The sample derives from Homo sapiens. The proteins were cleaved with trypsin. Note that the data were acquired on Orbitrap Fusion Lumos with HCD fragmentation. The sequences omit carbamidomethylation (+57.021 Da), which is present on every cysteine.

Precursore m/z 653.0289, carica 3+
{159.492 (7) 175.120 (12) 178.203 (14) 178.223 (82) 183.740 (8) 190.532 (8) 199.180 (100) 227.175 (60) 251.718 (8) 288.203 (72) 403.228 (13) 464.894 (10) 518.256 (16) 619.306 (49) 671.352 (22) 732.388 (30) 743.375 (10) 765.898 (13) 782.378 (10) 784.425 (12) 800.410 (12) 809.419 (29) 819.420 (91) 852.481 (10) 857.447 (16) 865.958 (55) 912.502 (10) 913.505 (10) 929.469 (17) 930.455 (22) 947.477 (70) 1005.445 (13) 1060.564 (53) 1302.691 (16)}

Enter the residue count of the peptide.
Peptide length = 16 residues.

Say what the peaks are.
* 175.120 = y1
* 288.203 = y2
* 403.228 = y3
* 518.256 = y4
* 619.306 = y5
* 732.388 = y6
* 819.420 = y7
* 947.477 = y8
* 1060.564 = y9
* 1302.691 = y10
* 765.898 = y12++
* 809.419 = y13++
* 865.958 = y14++
* 227.175 = b2
* 929.469 = y8-H2O
* 930.455 = y8-NH3
* 800.410 = y13-H2O++
* 857.447 = y14-NH3++
* 199.180 = a2

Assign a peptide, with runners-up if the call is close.
- LIISNNK(gg)LQSLTDDLR (confidence 99%)

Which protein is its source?
Leucine-rich repeat-containing protein 40 (LRRC40, Q9H9A6), residues 87 to 102.

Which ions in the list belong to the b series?
b2.

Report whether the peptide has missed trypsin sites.
Zero missed sites.